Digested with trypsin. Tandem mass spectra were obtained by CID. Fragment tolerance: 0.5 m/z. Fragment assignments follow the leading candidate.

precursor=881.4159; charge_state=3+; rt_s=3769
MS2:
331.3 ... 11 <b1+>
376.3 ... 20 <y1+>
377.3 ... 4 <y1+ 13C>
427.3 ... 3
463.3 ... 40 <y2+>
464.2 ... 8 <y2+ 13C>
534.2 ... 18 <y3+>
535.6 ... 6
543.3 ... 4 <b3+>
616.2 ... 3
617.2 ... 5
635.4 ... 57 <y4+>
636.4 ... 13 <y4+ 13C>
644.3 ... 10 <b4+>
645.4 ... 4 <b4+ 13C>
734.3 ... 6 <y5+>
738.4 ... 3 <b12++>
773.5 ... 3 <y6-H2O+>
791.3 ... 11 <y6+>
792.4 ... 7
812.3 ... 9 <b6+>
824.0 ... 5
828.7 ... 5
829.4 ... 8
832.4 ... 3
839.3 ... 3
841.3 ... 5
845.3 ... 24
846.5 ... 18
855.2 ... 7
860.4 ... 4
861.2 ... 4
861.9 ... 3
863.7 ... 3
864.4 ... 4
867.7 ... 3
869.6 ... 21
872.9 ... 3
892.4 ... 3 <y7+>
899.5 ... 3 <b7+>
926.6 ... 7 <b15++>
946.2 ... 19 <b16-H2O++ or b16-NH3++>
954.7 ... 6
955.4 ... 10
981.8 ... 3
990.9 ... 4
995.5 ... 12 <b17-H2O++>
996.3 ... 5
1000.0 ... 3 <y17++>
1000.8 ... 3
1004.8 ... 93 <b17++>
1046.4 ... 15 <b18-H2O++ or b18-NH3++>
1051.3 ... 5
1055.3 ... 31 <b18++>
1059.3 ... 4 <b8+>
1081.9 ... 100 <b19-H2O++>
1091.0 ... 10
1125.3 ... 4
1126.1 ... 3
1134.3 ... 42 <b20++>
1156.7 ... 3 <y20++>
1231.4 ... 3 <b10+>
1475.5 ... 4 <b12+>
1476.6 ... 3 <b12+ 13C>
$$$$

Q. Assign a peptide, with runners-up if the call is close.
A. (+229.16)-TPDTPASC(+57.02)ATDEDC(+57.02)TGVTASK(+229.16) [99%]

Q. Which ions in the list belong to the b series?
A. b1, b3, b4, b6, b7, b8, b10, b12, b15, b17, b18 and b20.